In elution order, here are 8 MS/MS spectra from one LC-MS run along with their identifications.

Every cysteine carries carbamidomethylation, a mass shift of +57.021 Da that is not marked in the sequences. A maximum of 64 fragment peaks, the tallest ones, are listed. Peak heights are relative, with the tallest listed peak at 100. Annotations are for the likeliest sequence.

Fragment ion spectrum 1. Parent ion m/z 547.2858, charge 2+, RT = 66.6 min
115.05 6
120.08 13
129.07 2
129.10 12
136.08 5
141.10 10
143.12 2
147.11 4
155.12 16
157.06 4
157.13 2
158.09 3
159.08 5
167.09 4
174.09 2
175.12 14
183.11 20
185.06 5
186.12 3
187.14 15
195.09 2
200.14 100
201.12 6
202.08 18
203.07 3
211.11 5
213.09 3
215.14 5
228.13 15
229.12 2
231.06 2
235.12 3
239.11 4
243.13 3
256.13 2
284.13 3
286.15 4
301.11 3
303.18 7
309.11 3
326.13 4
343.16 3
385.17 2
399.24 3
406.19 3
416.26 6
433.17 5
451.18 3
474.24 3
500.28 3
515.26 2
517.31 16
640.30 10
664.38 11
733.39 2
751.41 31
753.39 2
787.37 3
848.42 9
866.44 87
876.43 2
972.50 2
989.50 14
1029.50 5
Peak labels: 175.12 [y(1)+], 303.18 [y(3)+], 416.26 [y(4)+], 517.31 [y(5)+], 664.38 [y(6)+], 751.41 [y(7)+], 866.44 [y(8)+], 228.13 [b(2)+], 343.16 [b(3)+], 158.09 [y(1)-NH3+], 286.15 [y(3)-NH3+], 399.24 [y(4)-NH3+], 211.11 [b(2)-NH3+], 326.13 [b(3)-NH3+], 200.14 [a(2)+], 129.07 [int. GA], 185.06 [int. DS-H2O], 187.14 [int. TL-CO], 201.12 [int. ID-CO], 203.07 [int. DS], 215.14 [int. TL], 229.12 [int. ID], 451.18 [int. DSFT], 120.08 [imm(F)]
Likeliest peptide: NIDSFTLGAR (very high, 99%)
Error: +0.6 ppm
Source protein: Uncharacterized ABC-type transport system, periplasmic component/surface lipoprotein (Rmet_0794, Q1LQ96)
Observed mass: 1092.557 Da

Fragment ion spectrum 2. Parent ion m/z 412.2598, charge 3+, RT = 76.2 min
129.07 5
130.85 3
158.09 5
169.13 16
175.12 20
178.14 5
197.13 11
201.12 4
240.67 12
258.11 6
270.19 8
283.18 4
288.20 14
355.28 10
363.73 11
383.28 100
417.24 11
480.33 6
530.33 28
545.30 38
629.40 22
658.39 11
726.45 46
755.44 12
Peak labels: 175.12 [y(1)+], 288.20 [y(2)+], 417.24 [y(3)+], 545.30 [y(5)+], 658.39 [y(6)+], 755.44 [y(7)+], 270.19 [b(2)+], 383.28 [b(3)+], 480.33 [b(4)+], 240.67 [b(4)++], 158.09 [y(1)-NH3+], 355.28 [a(3)+], 129.07 [int. GA], 258.11 [int. GAE]
Likeliest peptide: RLIPPLGAEIR (very high, 99%)
Error: +1.5 ppm
Source protein: DUF2950 domain-containing protein (Rmet_1696, Q1LMP9)
Observed mass: 1233.758 Da

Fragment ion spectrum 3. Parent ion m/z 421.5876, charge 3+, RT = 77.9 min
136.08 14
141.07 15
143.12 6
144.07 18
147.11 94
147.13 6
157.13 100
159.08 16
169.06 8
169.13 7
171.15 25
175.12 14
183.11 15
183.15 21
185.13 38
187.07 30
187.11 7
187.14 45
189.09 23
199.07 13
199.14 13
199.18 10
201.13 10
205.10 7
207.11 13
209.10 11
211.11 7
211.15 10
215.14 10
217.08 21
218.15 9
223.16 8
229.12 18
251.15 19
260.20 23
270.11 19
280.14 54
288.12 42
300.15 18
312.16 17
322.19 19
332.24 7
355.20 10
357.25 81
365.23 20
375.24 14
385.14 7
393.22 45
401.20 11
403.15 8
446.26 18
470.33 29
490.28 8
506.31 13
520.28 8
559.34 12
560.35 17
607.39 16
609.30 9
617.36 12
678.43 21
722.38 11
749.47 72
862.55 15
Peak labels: 147.11 [y(1)+], 260.20 [y(2)+], 357.25 [y(3)+], 470.33 [y(4)+], 607.39 [y(5)+], 678.43 [y(6)+], 749.47 [y(7)+], 375.24 [y(7)++], 862.55 [y(8)+], 185.13 [b(2)+], 300.15 [b(3)+], 401.20 [b(4)+], 157.13 [a(2)+], 270.11 [int. ADT-H2O], 280.14 [int. AAH], 288.12 [int. ADT], 322.19 [int. AHL], 393.22 [int. IAAH]
Likeliest peptide: LADTIAAHLPIK (very high, 99%)
Error: +1.2 ppm
Source protein: Lon protease (lon, Q1LM64)
Observed mass: 1261.741 Da

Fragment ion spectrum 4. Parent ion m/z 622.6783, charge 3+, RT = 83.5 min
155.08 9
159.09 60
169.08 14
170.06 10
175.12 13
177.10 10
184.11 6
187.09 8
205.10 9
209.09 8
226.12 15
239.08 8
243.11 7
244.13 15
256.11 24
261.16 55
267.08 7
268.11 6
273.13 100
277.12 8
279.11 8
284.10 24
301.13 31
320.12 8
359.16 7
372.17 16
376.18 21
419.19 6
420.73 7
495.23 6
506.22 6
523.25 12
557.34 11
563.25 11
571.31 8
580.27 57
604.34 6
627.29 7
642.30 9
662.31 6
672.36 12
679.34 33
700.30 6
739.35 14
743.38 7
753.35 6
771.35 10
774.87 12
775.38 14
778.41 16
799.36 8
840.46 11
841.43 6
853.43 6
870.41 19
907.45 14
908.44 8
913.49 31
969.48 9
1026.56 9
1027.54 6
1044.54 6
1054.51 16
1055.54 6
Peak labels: 175.12 [y(1)+], 557.34 [y(5)+], 672.36 [y(6)+], 840.46 [y(8)+], 420.73 [y(8)++], 913.49 [b(9)+]
Likeliest peptide: FAAIRPAADLPADSPVVR (high, 90%)
Error: -1.5 ppm
Source protein: Cytochrome c (Rmet_4636, Q1LEC8)
Observed mass: 1865.013 Da

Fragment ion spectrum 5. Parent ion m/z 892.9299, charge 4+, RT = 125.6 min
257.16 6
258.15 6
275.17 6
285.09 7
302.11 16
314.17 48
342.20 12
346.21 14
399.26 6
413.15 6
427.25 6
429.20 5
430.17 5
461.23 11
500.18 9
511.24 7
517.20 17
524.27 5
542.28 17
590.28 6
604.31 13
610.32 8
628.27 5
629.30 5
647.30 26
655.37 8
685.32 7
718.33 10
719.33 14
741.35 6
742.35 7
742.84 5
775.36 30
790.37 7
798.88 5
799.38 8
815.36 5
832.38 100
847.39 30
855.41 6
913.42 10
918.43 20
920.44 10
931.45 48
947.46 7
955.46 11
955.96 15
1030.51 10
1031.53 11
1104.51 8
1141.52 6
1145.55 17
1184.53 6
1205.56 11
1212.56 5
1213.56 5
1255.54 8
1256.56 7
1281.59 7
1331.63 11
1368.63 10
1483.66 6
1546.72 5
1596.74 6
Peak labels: 275.17 [y(2)+], 346.21 [y(3)+], 461.23 [y(4)+], 590.28 [y(5)+], 647.30 [y(6)+], 718.33 [y(7)+], 775.36 [y(8)+], 832.38 [y(9)+], 931.45 [y(10)+], 1030.51 [y(11)+], 1145.55 [y(12)+], 1331.63 [y(13)+], 1546.72 [y(15)+], 314.17 [b(3)+], 427.25 [b(4)+], 542.28 [b(5)+], 655.37 [b(6)+], 955.46 [b(19)++], 257.16 [y(2)-H2O+], 258.15 [y(2)-NH3+], 815.36 [y(9)-NH3+], 524.27 [b(5)-H2O+], 399.26 [a(4)+], 302.11 [int. WD], 342.20 [int. LLD], 517.20 [int. SQWD], 955.96 [b(19)++ isotope], 1031.53 [y(11)+ isotope]
Likeliest peptide: AELLDLSCGNVHSGTLGNAISQWDVVGGAGEDAQK (very high, 99%)
Error: +0.1 ppm
Source protein: Dihydroxy-acid dehydratase (ilvD, Q1LEH9)
Observed mass: 3567.690 Da

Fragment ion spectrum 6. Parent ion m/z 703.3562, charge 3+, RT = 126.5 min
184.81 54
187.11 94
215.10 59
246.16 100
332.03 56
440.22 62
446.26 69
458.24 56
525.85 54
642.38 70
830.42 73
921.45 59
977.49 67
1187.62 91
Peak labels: 246.16 [y(2)+], 458.24 [y(4)+], 830.42 [y(7)+], 977.49 [y(8)+], 1187.62 [y(10)+], 921.45 [b(9)+], 187.11 [int. VS]
Likeliest peptide: DHGLSPVSQPLFSWVPDAR (high, 90%)
Error: -0.9 ppm
Source protein: threonine-phosphate decarboxylase (cobC, Q1LJM2)
Observed mass: 2107.047 Da

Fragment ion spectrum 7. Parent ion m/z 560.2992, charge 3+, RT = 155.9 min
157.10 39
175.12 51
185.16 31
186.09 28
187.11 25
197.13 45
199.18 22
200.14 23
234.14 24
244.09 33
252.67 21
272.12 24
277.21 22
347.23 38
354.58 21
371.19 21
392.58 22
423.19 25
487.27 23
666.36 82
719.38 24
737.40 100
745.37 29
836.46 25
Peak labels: 175.12 [y(1)+], 666.36 [y(6)+], 737.40 [y(7)+], 836.46 [y(8)+], 157.10 [b(2)+], 272.12 [b(3)+], 371.19 [b(4)+], 719.38 [y(7)-H2O+]
Likeliest peptide: GVDVILDMVAGSYLAR (high, 90%)
Error: -0.1 ppm
Source protein: Zinc-binding dehydrogenase superfamily (Quinone oxidoreductase, NADPH dependent) (Rmet_0924, Q1LPW6)
Observed mass: 1677.876 Da

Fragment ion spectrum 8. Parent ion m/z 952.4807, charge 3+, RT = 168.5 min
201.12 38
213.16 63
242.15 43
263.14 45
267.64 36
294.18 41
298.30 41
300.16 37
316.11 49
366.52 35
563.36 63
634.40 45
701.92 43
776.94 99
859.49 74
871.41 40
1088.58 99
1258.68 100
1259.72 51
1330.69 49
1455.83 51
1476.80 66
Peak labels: 294.18 [y(2)+], 563.36 [y(5)+], 634.40 [y(6)+], 1455.83 [y(13)+], 776.94 [y(14)++], 213.16 [b(2)+], 242.15 [int. IAG], 300.16 [int. VAE]
Likeliest peptide: LVAEYDSM(+15.99)YNTPPTYAIYIAGLVFK (high, 90%)
Error: +2.2 ppm
Source protein: Phosphoserine aminotransferase (serC, Q1LQH5)
Observed mass: 2854.420 Da

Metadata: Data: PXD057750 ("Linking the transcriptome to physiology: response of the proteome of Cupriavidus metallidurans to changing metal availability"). Sampled organism(s): Cupriavidus metallidurans CH34. Proteolysis was carried out with trypsin. Spectra were recorded on Orbitrap Exploris 480 using HCD fragmentation.